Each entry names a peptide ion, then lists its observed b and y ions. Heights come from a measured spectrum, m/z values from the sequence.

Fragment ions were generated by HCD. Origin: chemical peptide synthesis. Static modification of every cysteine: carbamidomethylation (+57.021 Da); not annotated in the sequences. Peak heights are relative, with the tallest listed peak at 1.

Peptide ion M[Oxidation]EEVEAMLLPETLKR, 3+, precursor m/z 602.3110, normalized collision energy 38
175.12[0.205] (y1); 277.09[0.124] (b2)
303.21[0.023] (y2); 323.70[0.006] (y5++)
372.22[0.213] (y6++); 406.13[0.146] (b3)
416.30[0.032] (y3); 428.77[0.014] (y7++)
505.20[0.060] (b4); 517.35[0.215] (y4)
586.35[0.006] (y10++); 634.24[0.039] (b5)
646.39[0.147] (y5); 705.28[0.134] (b6)
743.44[1.000] (y6); 836.32[0.048] (b7)
856.53[0.162] (y7); 969.61[0.079] (y8)
1100.65[0.028] (y9); 1171.69[0.012] (y10)
1300.73[0.007] (y11)

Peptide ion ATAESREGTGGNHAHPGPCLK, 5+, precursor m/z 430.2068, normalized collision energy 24
147.11[0.033] (y1); 173.09[0.604] (b2)
260.20[0.032] (y2); 336.18[0.856] (y6++)
415.54[0.048] (y12+++); 440.23[0.051] (y8++)
508.76[0.057] (y9++); 511.24[0.048] (y15+++)
517.28[0.125] (y4); 574.30[0.043] (y5)
592.28[0.942] (y17+++); 594.29[0.051] (y11++)
622.80[0.154] (y12++); 635.30[1.000] (y18+++)
658.98[0.249] (y19+++); 670.30[0.054] (b14++)
671.35[0.144] (y6)

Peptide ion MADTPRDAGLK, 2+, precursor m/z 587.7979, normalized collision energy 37
147.11[1.000] (y1); 203.08[0.403] (b2)
260.20[0.180] (y2); 317.22[0.154] (y3)
318.11[0.271] (b3); 378.72[0.102] (y7++)
388.26[0.549] (y4); 419.16[0.082] (b4)
429.25[0.378] (y8++); 486.76[0.074] (y9++)
503.28[0.052] (y5); 522.28[0.286] (y10++)
659.38[0.035] (y6); 672.31[0.066] (b6)
756.44[0.670] (y7); 787.34[0.443] (b7)
857.48[0.575] (y8); 915.40[0.912] (b9)
972.51[0.826] (y9); 1028.48[0.420] (b10)
1043.55[0.677] (y10)

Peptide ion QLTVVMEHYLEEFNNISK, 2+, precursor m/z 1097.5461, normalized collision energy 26
147.11[0.075] (y1); 234.14[1.000] (y2)
242.15[0.448] (b2); 343.20[0.357] (b3)
347.23[0.322] (y3); 442.27[0.416] (b4)
461.27[0.433] (y4); 541.33[0.557] (b5)
575.31[0.457] (y5); 672.37[0.224] (b6)
722.38[0.539] (y6); 736.86[0.062] (b12++)
801.42[0.283] (b7); 810.39[0.040] (b13++)
827.38[0.208] (y13++); 851.43[0.569] (y7)
867.41[0.167] (b14++); 876.92[0.242] (y14++)
924.44[0.353] (b15++); 926.45[0.242] (y15++)
938.48[0.386] (b8); 976.97[0.572] (y16++)
980.47[0.658] (y8); 980.98[0.433] (b16++)
1024.49[0.198] (b17++); 1033.52[0.242] (y17++)
1093.55[0.637] (y9); 1101.54[0.387] (b9)
1214.62[0.292] (b10); 1256.62[0.755] (y10)
1343.67[0.279] (b11); 1393.67[0.683] (y11)
1472.71[0.181] (b12); 1522.72[0.336] (y12)
1653.76[0.377] (y13); 1752.83[0.154] (y14)